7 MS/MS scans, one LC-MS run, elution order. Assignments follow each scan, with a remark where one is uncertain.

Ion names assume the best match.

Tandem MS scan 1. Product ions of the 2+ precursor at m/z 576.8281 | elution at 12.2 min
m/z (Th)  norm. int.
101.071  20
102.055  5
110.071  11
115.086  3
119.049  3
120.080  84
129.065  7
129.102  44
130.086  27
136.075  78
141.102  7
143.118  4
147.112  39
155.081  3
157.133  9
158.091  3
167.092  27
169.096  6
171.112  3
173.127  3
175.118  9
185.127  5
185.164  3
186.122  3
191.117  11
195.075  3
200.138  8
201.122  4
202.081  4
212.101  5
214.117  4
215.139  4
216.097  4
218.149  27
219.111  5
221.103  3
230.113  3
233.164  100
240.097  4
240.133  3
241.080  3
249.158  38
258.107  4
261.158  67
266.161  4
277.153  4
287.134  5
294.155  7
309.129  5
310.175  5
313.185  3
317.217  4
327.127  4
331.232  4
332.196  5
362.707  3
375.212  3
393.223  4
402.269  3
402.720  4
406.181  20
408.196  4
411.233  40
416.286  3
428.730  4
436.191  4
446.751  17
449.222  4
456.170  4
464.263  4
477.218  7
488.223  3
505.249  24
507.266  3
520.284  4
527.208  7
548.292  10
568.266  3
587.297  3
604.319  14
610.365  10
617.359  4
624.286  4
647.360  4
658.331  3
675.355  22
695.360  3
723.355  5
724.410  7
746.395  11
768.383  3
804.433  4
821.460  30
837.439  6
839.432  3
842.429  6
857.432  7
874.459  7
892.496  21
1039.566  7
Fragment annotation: 110.071 -> Imm-H, 120.080 -> Imm-F, 129.102 -> y1-H2O, 130.086 -> y1-NH3, 141.102 -> int(AP-CO), 143.118 -> int(VA-CO), 147.112 -> y1, 169.096 -> int(AP), 171.112 -> int(VA), 191.117 -> int(FA-CO), 200.138 -> y2-H2O, 201.122 -> y2-NH3, 212.101 -> int(PN), 218.149 -> y2, 219.111 -> int(FA), 233.164 -> a2, 261.158 -> b2, 266.161 -> int(H[+57.0215]V-CO), 294.155 -> int(H[+57.0215]V), 309.129 -> int(NH[+57.0215]), 317.217 -> y3, 332.196 -> b3, 362.707 -> y6++, 393.223 -> int(H[+57.0215]VV), 402.720 -> y7-NH3++, 406.181 -> int(PNH[+57.0215]), 408.196 -> int(NH[+57.0215]V), 411.233 -> y7++, 416.286 -> y4, 446.751 -> y8++, 464.263 -> int(H[+57.0215]VVA), 477.218 -> int(APNH[+57.0215]), 505.249 -> int(PNH[+57.0215]V), 507.266 -> int(NH[+57.0215]VV), 520.284 -> y9++, 604.319 -> int(PNH[+57.0215]VV), 610.365 -> y5, 675.355 -> int(PNH[+57.0215]VVA), 724.410 -> y6, 804.433 -> y7-NH3, 821.460 -> y7, 892.496 -> y8, 1039.566 -> y9
Candidate: IFAPNH[+57.0215]VVAK (90%)
Intensity explained: 65%
Protein's organism: Homo sapiens

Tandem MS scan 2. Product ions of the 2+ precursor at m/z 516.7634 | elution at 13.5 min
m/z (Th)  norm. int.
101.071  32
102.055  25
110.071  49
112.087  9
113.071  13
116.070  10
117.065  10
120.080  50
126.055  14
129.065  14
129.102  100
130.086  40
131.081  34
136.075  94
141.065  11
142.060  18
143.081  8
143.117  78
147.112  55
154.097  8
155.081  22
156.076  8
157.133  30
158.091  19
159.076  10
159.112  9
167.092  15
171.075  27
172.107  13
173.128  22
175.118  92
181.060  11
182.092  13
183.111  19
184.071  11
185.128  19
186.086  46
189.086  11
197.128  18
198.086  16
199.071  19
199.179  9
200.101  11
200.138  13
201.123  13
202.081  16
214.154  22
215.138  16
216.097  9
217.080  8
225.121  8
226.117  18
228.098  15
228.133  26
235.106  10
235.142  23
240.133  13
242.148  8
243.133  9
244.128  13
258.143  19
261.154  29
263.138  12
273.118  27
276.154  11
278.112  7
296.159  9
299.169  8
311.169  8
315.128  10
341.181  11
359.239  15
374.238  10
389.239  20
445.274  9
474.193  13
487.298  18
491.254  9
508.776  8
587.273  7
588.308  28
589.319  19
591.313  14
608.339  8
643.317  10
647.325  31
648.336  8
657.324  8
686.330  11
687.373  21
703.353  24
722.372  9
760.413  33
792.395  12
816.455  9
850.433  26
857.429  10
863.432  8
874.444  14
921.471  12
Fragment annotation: 101.071 -> Imm-Q, 112.087 -> Imm-R-NH3, 131.081 -> a1, 158.091 -> y1-NH3, 159.076 -> b1, 175.118 -> y1, 273.118 -> b2, 359.239 -> y3, 487.298 -> y4, 647.325 -> y5, 760.413 -> y6, 857.429 -> y7-NH3
Candidate: [+57.0215]-TNLC[+57.0215]QAIR (85%) / another sequence or form (15%)
Intensity explained: 17%

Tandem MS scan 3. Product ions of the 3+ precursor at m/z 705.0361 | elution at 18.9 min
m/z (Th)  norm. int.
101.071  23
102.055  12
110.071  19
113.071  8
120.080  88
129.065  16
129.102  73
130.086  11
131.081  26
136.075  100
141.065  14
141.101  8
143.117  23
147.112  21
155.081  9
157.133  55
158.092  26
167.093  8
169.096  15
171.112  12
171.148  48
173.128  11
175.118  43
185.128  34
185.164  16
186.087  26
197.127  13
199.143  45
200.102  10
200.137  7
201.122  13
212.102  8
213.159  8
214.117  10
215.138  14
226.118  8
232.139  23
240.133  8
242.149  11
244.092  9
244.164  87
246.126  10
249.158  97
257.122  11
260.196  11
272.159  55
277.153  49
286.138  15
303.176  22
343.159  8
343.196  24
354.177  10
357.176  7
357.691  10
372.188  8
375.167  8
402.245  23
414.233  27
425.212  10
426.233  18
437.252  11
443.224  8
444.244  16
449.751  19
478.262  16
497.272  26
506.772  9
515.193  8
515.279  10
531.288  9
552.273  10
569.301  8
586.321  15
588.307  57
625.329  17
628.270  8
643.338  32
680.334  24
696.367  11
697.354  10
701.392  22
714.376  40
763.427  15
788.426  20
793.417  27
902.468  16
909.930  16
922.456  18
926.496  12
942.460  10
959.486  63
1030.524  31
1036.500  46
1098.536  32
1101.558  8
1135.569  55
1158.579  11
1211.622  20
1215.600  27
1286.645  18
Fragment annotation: 102.055 -> Imm-E, 131.081 -> a1, 158.092 -> y1-NH3, 175.118 -> y1, 186.087 -> int(AGG), 200.102 -> int(AAG), 232.139 -> y2, 242.149 -> int(GAI), 244.164 -> a2, 257.122 -> int(AGGA), 272.159 -> b2, 286.138 -> int(GEV), 303.176 -> y3, 343.196 -> b3, 357.176 -> int(GEVA), 372.188 -> int(GNSI), 402.245 -> y4, 426.233 -> b4-H2O, 443.224 -> y9-NH3++, 444.244 -> b4, 497.272 -> b5-H2O, 515.279 -> b5, 531.288 -> y5, 586.321 -> b6, 588.307 -> y6, 625.329 -> b7-H2O, 643.338 -> b7, 696.367 -> b8-H2O, 701.392 -> y7, 714.376 -> b8, 788.426 -> y8, 902.468 -> y9, 942.460 -> y10-NH3, 959.486 -> y10, 1030.524 -> y11, 1101.558 -> y12, 1158.579 -> y13, 1211.622 -> b15, 1215.600 -> y14, 1286.645 -> y15
Candidate: [+57.0215]-TLATAAGAIAGGAAGNSIGEVAGR (40%) / another sequence or form (60%)

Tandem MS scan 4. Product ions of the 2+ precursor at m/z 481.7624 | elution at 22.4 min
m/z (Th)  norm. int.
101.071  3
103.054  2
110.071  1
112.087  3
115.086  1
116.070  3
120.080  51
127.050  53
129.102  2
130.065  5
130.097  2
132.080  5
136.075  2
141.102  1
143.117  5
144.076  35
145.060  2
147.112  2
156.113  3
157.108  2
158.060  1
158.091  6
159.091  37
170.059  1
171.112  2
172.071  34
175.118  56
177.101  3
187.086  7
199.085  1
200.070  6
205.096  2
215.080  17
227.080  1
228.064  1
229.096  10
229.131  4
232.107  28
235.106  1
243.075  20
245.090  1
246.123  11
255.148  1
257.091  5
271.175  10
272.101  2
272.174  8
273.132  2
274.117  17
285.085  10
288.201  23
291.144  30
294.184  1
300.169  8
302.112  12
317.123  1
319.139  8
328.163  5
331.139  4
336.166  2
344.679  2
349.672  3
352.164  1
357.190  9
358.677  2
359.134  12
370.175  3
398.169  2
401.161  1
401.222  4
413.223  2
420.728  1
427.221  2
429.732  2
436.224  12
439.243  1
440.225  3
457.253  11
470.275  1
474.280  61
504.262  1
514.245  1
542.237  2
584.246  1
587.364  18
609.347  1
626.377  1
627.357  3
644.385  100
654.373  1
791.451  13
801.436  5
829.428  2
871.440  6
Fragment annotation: 112.087 -> Imm-R-NH3, 120.080 -> Imm-F, 143.117 -> int(GI-CO), 144.076 -> a1, 157.108 -> y1-H2O, 158.091 -> y1-NH3, 159.091 -> Imm-W, 171.112 -> int(GI), 172.071 -> b1, 175.118 -> y1, 177.101 -> int(FG-CO), 205.096 -> int(FG), 271.175 -> y2-NH3, 272.174 -> int(IW-CO), 288.201 -> y2, 291.144 -> a2, 294.184 -> y4++, 300.169 -> int(IW), 302.112 -> b2-NH3, 319.139 -> b2, 357.190 -> int(GIW), 359.134 -> b3-NH3, 457.253 -> y3-NH3, 470.275 -> int(GIWL), 474.280 -> y3, 504.262 -> int(FGIW), 587.364 -> y4, 627.357 -> y5-NH3, 644.385 -> y5, 791.451 -> y6
Candidate: [+57.0215]-NFGIWLR (80%) / another sequence or form (20%)

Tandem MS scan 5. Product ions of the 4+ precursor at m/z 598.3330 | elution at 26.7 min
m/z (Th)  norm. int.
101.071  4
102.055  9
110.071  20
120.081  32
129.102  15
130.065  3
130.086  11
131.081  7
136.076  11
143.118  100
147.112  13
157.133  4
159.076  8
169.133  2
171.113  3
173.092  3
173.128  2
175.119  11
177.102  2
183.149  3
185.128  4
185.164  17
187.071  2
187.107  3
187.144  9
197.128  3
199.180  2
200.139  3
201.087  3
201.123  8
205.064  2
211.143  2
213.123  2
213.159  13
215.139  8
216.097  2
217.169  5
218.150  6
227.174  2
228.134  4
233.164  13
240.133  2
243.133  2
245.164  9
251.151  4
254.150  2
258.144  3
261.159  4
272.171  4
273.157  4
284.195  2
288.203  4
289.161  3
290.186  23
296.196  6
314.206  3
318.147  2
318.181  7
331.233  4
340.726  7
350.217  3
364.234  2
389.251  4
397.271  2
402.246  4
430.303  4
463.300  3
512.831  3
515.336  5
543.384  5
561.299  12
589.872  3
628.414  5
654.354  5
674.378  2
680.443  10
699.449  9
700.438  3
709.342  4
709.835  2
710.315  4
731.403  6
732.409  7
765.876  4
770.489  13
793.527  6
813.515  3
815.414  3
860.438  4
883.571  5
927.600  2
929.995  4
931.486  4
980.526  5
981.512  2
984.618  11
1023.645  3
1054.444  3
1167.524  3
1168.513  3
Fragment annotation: 102.055 -> Imm-E, 110.071 -> Imm-H, 120.081 -> Imm-F, 129.102 -> y1-H2O, 130.086 -> y1-NH3, 131.081 -> int(TG-CO), 143.118 -> a1, 147.112 -> y1, 157.133 -> int(LA-CO), 159.076 -> int(TG), 171.113 -> b1, 185.128 -> int(LA), 185.164 -> int(LV-CO), 187.071 -> int(GE), 187.144 -> int(IT-CO), 197.128 -> int(IT-H2O), 199.180 -> int(II-CO), 200.139 -> y2-H2O, 201.123 -> y2-NH3, 213.159 -> int(LV), 215.139 -> int(IT), 216.097 -> int(TGG), 218.150 -> y2, 227.174 -> int(II), 228.134 -> int(NI), 233.164 -> int(FI-CO), 251.151 -> int(IH), 261.159 -> int(FI), 284.195 -> int(VLA), 290.186 -> a2, 314.206 -> y3-NH3, 318.181 -> b2, 331.233 -> y3, 340.726 -> y6++, 350.217 -> int(HLV), 364.234 -> int(IIH), 397.271 -> y7++, 430.303 -> y4, 463.300 -> int(IHLV), 543.384 -> y5, 680.443 -> y6, 793.527 -> y7, 929.995 -> y17++, 980.526 -> y18++
Candidate: [+57.0215]-IFITGGEHDLTENIIHLVLAK (85%) / another sequence or form (15%)
Intensity explained: 63%

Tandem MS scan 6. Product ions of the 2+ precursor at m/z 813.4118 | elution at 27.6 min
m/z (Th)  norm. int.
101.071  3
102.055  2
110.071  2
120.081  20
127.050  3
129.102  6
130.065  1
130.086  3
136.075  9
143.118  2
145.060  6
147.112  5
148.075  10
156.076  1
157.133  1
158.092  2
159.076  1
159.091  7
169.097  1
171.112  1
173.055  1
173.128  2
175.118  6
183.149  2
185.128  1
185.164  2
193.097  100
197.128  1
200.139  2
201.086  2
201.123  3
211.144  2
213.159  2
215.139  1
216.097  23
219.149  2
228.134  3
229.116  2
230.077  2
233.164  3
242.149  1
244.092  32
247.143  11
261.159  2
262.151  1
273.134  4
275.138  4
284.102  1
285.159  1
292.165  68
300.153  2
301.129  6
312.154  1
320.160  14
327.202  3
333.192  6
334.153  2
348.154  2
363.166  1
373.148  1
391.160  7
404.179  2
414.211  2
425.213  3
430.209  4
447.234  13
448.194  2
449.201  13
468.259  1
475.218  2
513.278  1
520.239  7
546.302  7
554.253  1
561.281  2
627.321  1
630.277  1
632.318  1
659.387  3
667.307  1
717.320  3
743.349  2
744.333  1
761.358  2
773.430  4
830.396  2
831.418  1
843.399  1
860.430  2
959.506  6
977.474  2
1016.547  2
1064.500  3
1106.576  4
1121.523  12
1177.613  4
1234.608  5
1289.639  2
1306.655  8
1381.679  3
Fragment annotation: 102.055 -> Imm-E, 120.081 -> Imm-F, 129.102 -> y1-H2O, 130.086 -> y1-NH3, 136.075 -> Imm-Y, 147.112 -> y1, 159.091 -> Imm-W, 185.164 -> int(LV-CO), 193.097 -> a1, 200.139 -> int(NL-CO), 201.086 -> int(EA), 201.123 -> int(VE-CO), 213.159 -> int(LV), 228.134 -> int(NL), 229.116 -> int(VE), 273.134 -> int(WN-CO), 292.165 -> a2, 300.153 -> int(VEA), 301.129 -> int(WN), 320.160 -> b2, 327.202 -> int(NLV), 333.192 -> y2, 334.153 -> int(FW), 348.154 -> int(EAF), 414.211 -> int(WNL), 430.209 -> y3-NH3, 447.234 -> y3, 448.194 -> int(FWN), 449.201 -> b3, 513.278 -> int(WNLV), 520.239 -> b4, 546.302 -> y4, 561.281 -> int(FWNL), 659.387 -> y5, 667.307 -> b5, 773.430 -> y6, 959.506 -> y7, 1106.576 -> y8, 1177.613 -> y9, 1289.639 -> y10-NH3, 1306.655 -> y10
Candidate: [+57.0215]-YVEAFWNLVNWK (40%) / another sequence or form (60%)

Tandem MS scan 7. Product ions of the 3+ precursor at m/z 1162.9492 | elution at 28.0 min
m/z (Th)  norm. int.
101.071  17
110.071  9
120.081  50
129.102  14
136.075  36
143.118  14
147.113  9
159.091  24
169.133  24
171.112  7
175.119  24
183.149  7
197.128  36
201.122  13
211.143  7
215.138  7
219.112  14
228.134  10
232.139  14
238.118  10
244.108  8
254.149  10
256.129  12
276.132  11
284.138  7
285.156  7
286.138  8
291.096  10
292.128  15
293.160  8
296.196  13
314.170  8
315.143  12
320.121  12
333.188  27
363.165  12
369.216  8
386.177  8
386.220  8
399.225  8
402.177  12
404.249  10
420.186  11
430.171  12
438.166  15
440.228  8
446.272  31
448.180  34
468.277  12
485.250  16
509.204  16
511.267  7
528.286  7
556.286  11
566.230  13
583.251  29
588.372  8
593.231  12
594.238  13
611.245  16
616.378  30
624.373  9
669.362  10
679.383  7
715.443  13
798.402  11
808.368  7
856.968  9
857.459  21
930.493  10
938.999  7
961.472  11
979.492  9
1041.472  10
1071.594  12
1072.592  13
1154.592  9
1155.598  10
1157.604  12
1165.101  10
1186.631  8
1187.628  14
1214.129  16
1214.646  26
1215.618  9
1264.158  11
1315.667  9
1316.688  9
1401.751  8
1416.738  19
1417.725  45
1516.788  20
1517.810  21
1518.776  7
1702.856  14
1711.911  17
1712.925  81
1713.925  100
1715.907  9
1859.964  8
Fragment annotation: 110.071 -> Imm-H, 120.081 -> Imm-F, 129.102 -> y1-H2O, 136.075 -> Imm-Y, 143.118 -> a2, 147.113 -> y1, 159.091 -> Imm-W, 171.112 -> b2, 228.134 -> b3, 404.249 -> y4, 485.250 -> b5, 556.286 -> b6, 588.372 -> y6, 669.362 -> b7, 798.402 -> b8, 961.472 -> b9, 1214.129 -> y25++, 1315.667 -> b13, 1416.738 -> b14, 1702.856 -> y17
Candidate: AVGWAALEYVTPGTIVGVGTGSTAAH[+57.0215]FIDALGSIK (30%) / another sequence or form (70%)

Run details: Cleaved with trypsin. MS/MS on Q Exactive HF, fragmentation by HCD.